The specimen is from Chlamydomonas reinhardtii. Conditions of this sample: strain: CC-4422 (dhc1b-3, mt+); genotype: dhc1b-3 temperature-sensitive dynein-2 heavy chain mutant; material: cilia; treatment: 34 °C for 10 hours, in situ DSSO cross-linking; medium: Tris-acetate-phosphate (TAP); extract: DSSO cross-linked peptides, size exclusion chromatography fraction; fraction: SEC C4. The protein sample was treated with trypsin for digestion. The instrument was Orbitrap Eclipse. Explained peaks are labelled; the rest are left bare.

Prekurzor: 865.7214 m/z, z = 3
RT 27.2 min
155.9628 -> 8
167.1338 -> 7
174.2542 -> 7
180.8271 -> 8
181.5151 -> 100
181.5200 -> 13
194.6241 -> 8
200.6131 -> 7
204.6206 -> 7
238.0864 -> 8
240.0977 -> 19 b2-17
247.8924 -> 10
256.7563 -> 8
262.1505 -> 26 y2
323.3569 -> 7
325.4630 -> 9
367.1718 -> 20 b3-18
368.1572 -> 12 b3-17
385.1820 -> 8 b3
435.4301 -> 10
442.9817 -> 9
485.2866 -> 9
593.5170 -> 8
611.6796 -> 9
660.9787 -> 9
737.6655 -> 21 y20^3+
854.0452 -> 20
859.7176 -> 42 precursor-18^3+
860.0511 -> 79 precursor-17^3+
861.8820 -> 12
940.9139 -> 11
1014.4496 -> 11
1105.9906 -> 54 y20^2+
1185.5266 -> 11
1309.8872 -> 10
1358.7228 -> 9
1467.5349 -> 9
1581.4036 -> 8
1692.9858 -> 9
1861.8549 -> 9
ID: QQQPSFTGSMNSFHTEGEKPDSR, 60%